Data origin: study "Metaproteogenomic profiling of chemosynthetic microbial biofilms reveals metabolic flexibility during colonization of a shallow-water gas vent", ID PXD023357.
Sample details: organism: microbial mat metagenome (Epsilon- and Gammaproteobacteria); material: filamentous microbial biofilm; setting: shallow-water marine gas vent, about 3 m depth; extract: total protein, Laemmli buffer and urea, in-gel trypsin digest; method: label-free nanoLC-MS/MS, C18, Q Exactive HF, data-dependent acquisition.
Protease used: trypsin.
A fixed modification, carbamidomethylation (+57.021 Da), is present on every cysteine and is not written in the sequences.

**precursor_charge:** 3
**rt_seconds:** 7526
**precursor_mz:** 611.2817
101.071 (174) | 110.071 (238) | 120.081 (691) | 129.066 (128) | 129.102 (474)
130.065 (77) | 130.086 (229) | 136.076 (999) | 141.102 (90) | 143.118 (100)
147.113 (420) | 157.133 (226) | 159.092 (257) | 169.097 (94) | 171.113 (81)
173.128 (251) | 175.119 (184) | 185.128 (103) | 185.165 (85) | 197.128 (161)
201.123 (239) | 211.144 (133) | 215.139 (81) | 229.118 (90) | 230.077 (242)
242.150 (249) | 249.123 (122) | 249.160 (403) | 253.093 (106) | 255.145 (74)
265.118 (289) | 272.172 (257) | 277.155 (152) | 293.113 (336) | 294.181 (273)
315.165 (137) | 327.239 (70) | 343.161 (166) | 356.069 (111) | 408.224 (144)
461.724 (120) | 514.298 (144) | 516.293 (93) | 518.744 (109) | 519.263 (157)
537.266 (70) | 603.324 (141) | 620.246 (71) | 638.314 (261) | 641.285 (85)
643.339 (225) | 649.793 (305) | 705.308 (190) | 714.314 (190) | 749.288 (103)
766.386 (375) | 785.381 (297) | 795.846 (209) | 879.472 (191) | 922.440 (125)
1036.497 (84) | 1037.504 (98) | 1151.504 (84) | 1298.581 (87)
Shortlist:
#1 GALYEFDNHFTENFK, probability 0.99
Modified residues: none | Elemental formula: C85H114N20O26 | Calculated monoisotopic mass: 1830.8213 Da | Observed mass: 1830.823 Da
Peak identities:
a2 101.071
immonium H 110.071
immonium F 120.081
b2 129.066
y1-H2O 129.102
y1-NH3 130.086
immonium Y 136.076
y1 147.113
int(AL-CO) 157.133
int(AL) 185.128
int(DN) 230.077
b3 242.150
int(FT) 249.123
int(YE-CO) 265.118
y2-NH3 277.155
int(YE) 293.113
y2 294.181
y3 408.224
y7++ 461.724
y8++ 518.744
y4 537.266
y5 638.314
y10-NH3++ 641.285
y10++ 649.793
y11-H2O++ 705.308
y11++ 714.314
y6 785.381
y12++ 795.846
y7 922.440
y9 1151.504
y10 1298.581